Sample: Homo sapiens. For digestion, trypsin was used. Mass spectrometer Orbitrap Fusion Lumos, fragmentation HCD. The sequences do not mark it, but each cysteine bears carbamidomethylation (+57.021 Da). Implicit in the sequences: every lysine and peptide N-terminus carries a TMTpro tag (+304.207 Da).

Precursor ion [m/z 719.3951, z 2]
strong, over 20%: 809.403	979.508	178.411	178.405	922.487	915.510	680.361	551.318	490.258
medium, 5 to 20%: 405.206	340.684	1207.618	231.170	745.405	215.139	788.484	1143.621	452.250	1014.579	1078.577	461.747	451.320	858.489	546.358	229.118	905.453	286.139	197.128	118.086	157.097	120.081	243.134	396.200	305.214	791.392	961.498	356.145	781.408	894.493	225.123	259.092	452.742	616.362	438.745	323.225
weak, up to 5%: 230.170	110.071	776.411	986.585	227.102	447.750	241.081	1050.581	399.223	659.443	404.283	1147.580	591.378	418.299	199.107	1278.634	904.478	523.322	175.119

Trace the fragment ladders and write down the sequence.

For the precursor at m/z 719.3951 in charge state 2+, the neutral mass is 1436.776 Da.

We read the b series from the N-terminus, starting from a proton (1.007):
b1 452.250: +451.243 = M(+15.99) with the terminal +304.21
b2 551.318: +99.068 = V
b3 680.361: +129.043 = E
b4 809.403: +129.042 = E
b5 922.487: +113.084 = L/I
b6 979.508: +57.021 = G
b7 1078.577: +99.069 = V
b8 1207.618: +129.041 = E
From the last b ion to the whole peptide (MH+ - H2O): 212.15 = a gap consistent with L/I + V

So far the sequence reads M(ox)VEELGVE{212.15}, with masses in place of the unread parts. Each L may be isoleucine.

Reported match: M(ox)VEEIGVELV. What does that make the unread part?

212.15: LV, 212.152 by calculation
The whole peptide comes to 1436.776 Da, against 1436.776 measured.

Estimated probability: 0.99
Ions assigned: 809.403 b4; 979.508 b6; 922.487 b5; 915.510 b6-64; 680.361 b3; 551.318 b2; 1207.618 b8; 231.170 y2; 745.405 b4-64; 215.139 internal-EI-28; 1143.621 b8-64; 452.250 b1; 1014.579 b7-64; 1078.577 b7; 858.489 b5-64; 229.118 internal-VE; 286.139 internal-GVE; 118.086 y1; 157.097 internal-GV; 243.134 internal-EI; 305.214 tag ion; 791.392 b4-18; 961.498 b6-18; 781.408 a4; 894.493 a5; 225.123 internal-EI-18; 259.092 internal-EE; 616.362 b3-64; 241.081 internal-EE-18; 1050.581 a7; 399.223 internal-EIGV; 904.478 b5-18; 523.322 a2